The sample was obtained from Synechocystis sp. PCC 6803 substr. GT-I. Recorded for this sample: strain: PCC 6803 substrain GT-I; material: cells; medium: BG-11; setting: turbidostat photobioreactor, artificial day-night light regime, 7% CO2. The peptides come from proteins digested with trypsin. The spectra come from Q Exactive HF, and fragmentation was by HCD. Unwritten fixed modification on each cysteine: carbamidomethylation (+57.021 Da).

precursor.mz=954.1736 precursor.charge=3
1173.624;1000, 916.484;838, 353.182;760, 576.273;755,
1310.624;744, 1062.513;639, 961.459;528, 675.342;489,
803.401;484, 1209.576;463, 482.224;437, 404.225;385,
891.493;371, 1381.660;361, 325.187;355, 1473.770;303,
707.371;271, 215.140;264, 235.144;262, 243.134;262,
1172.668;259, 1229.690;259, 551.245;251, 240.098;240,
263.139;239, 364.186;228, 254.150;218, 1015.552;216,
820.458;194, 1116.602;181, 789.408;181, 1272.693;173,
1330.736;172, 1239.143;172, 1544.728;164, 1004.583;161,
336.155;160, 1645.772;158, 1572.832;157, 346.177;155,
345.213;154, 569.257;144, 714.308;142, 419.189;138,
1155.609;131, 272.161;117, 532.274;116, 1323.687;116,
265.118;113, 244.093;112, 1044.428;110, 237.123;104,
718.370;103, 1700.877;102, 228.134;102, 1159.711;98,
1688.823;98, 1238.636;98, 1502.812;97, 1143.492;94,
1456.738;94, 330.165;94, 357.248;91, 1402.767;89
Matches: {"ITGLSGLTDSHYLTATGPAIAIFTNPTK": "fairly confident, 90%"}
Mods: none
Molecular formula: C129H206N32O41
Monoisotopic mass: 2859.5018 Da
Error: -1.0 ppm
Cleavages seen: 13 of 27
Source protein: Slr8030 protein (slr8030, Q6ZE62)
Taxon: Synechocystis sp.
Precursor neutral mass: 2859.499 Da
Ion assignments:
1173.624;1000 none, 916.484;838 y27+++, 353.182;760 none, 576.273;755 none,
1310.624;744 none, 1062.513;639 none, 961.459;528 none, 675.342;489 none,
803.401;484 none, 1209.576;463 none, 482.224;437 none, 404.225;385 none,
891.493;371 y8+, 1381.660;361 none, 325.187;355 none, 1473.770;303 none,
707.371;271 y6+, 215.140;264 b2+, 235.144;262 none, 243.134;262 none,
1172.668;259 y11+, 1229.690;259 y12+, 551.245;251 none, 240.098;240 none,
263.139;239 none, 364.186;228 none, 254.150;218 b3-H2O+, 1015.552;216 none,
820.458;194 y7+, 1116.602;181 none, 789.408;181 none, 1272.693;173 none,
1330.736;172 y13+, 1239.143;172 y24++ iso1, 1544.728;164 none, 1004.583;161 y9+,
336.155;160 none, 1645.772;158 none, 1572.832;157 none, 346.177;155 none,
345.213;154 y3+, 569.257;144 none, 714.308;142 none, 419.189;138 none,
1155.609;131 none, 272.161;117 b3+, 532.274;116 none, 1323.687;116 y26++,
265.118;113 none, 244.093;112 none, 1044.428;110 none, 237.123;104 none,
718.370;103 none, 1700.877;102 none, 228.134;102 none, 1159.711;98 none,
1688.823;98 none, 1238.636;98 y24++, 1502.812;97 y15+, 1143.492;94 none,
1456.738;94 none, 330.165;94 none, 357.248;91 none, 1402.767;89 none